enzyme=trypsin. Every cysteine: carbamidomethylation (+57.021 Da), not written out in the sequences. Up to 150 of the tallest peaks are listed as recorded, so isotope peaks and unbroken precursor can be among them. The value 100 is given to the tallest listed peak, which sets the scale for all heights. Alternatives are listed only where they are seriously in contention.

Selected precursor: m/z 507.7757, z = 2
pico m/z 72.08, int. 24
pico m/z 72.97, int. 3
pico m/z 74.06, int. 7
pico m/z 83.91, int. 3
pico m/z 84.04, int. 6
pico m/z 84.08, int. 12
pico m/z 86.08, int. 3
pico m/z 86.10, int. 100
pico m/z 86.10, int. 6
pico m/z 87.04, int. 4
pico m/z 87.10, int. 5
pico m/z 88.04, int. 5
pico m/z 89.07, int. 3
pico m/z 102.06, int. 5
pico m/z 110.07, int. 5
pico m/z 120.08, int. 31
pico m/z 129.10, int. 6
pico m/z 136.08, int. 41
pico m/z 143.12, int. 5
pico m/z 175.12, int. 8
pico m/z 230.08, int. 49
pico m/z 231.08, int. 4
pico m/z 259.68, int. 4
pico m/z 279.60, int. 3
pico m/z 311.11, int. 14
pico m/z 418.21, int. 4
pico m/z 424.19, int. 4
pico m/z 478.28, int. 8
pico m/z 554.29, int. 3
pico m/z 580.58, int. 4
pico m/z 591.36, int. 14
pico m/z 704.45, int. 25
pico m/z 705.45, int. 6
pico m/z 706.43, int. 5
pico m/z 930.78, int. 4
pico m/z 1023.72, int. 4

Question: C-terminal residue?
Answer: Arginine (R)

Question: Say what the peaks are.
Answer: y1 175.12; y4 478.28; y5 591.36; y6 704.45; b2 311.11; b3 424.19; immonium V 72.08; immonium L/I 86.10; immonium F 120.08; immonium Y 136.08; immonium L/I+i 87.10; y6+i 705.45

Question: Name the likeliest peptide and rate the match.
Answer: YM(ox)LLVFGR
Assignment confidence: high, 99%

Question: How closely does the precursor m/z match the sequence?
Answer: Since the calculated m/z is 507.7757, the error works out to 0.0 ppm.

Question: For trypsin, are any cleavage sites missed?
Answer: No missed cleavages.